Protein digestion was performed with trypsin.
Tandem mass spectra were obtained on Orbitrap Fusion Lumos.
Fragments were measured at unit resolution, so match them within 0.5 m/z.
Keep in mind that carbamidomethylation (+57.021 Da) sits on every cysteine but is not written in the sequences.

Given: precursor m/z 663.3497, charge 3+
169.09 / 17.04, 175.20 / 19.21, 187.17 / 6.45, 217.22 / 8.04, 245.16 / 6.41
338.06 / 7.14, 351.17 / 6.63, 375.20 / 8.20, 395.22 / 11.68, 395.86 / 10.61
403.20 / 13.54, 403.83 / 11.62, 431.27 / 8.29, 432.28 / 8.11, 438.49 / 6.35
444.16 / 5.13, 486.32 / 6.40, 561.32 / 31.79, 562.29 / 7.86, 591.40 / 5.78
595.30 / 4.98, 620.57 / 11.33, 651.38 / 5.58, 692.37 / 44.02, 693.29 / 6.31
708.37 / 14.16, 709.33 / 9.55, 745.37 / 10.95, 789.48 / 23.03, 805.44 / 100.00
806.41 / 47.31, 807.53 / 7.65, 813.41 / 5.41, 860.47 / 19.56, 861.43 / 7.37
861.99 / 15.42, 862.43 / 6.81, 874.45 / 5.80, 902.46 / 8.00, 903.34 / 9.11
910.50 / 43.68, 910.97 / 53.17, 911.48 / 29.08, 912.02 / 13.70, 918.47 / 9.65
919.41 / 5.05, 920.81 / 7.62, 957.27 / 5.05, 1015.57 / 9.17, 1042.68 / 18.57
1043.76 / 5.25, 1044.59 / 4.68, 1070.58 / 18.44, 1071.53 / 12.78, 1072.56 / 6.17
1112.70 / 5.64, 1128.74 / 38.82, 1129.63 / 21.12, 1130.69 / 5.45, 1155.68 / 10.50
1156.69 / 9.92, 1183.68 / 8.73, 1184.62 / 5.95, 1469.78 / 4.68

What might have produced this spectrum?
APPPRPEDPLLPFWAER
Conf.: 99%

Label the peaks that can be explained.
y(1) = 175.20, y(3) = 375.20, y(4) = 561.32, y(5) = 708.37, y(6) = 805.44, y(6)^2+ = 403.20, y(7) = 918.47, y(9) = 1128.74, y(12) = 1469.78, y(13)^2+ = 813.41, y(14)^2+ = 861.99, y(15)^2+ = 910.97, b(2) = 169.09, b(7) = 745.37, b(8) = 860.47, b(10) = 1070.58, b(11) = 1183.68, y(4) M+1 = 562.29, y(6) M+1 = 806.41, b(8) M+1 = 861.43, y(7) M+1 = 919.41, b(10) M+1 = 1071.53, y(9) M+1 = 1129.63, b(11) M+1 = 1184.62

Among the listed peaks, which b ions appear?
b2, b7, b8, b10 and b11.

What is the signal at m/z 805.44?
The peak at m/z 805.44 is y(6): the last 6 residues (PFWAER), charge 1+.